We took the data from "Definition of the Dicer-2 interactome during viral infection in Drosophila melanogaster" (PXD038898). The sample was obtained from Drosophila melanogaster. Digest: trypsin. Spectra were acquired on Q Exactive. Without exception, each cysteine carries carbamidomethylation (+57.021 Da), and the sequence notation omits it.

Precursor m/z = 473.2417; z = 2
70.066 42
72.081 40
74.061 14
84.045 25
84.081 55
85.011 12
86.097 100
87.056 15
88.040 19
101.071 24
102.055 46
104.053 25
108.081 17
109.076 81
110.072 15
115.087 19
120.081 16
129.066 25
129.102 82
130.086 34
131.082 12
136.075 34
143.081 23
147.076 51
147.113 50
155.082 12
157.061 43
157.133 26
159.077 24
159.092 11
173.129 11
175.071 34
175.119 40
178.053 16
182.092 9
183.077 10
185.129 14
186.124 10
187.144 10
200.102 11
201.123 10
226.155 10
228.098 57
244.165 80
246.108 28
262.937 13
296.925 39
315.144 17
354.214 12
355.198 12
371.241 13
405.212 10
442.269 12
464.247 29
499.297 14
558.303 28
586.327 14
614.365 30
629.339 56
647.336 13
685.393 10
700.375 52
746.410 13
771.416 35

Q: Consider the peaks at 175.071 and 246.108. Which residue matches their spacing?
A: The gap is 71.037, which matches alanine (A), residue mass 71.037.

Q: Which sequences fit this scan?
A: SSAAAWQPK
Confidence: high, 99%

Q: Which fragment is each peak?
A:
70.066 → imm(P)
84.045 → imm(Q-NH3)
84.081 → imm(K-NH3)
101.071 → imm(Q)
129.102 → y1-H2O
130.086 → y1-NH3
147.076 → a2
147.113 → y1
157.061 → b2-H2O
159.092 → imm(W)
175.071 → b2
226.155 → y2-H2O
228.098 → b3-H2O
244.165 → y2
246.108 → b3
354.214 → y3-H2O
355.198 → y3-NH3
558.303 → y4
629.339 → y5
700.375 → y6
771.416 → y7

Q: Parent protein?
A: Septin-interacting protein 1 (sip1, Q9Y103), residues 509 to 517.

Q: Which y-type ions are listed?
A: y1, y2, y4, y5, y6 and y7.